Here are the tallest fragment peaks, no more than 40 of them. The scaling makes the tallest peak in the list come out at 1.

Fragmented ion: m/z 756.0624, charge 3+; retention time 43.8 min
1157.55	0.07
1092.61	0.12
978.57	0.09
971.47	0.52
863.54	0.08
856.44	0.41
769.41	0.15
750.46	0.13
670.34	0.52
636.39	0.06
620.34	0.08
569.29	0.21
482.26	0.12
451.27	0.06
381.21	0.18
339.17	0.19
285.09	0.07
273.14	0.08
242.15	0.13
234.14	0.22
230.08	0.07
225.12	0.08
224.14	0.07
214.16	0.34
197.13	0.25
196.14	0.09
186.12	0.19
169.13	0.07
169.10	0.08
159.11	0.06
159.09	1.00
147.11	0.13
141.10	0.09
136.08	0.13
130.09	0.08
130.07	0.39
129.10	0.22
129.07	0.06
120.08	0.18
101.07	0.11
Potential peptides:
#1 QLNLK(+57.02)LLDNWDSVTSTFSK, more likely than not, 70%
Observed mass: 2265.165 Da
Peaks accounted for:
1157.55	0.07 <y10>
1092.61	0.12 <b9-NH3>
978.57	0.09 <b8-NH3>
971.47	0.52 <y9>
863.54	0.08 <b7-NH3>
856.44	0.41 <y8>
769.41	0.15 <y7>
750.46	0.13 <?>
670.34	0.52 <y6>
636.39	0.06 <b5-H2O>
620.34	0.08 <?>
569.29	0.21 <y5>
482.26	0.12 <y4>
451.27	0.06 <b4-H2O>
381.21	0.18 <y3>
339.17	0.19 <b3-NH3>
285.09	0.07 <?>
273.14	0.08 <?>
242.15	0.13 <b2>
234.14	0.22 <y2>
230.08	0.07 <internal-DN>
225.12	0.08 <b2-NH3>
224.14	0.07 <b2-H2O>
214.16	0.34 <a2>
197.13	0.25 <?>
196.14	0.09 <?>
186.12	0.19 <?>
169.13	0.07 <?>
169.10	0.08 <?>
159.11	0.06 <?>
159.09	1.00 <imm. W>
147.11	0.13 <y1>
141.10	0.09 <?>
136.08	0.13 <?>
130.09	0.08 <y1-NH3>
130.07	0.39 <?>
129.10	0.22 <y1-H2O>
129.07	0.06 <?>
120.08	0.18 <imm. F>
101.07	0.11 <a1>

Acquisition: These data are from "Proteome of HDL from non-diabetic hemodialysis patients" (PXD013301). Sample origin: Homo sapiens. The sample: material: HDL from plasma; clinical group: hemodialysis, non-diabetic. Enzyme used for proteolysis: trypsin. Acquired on Q Exactive.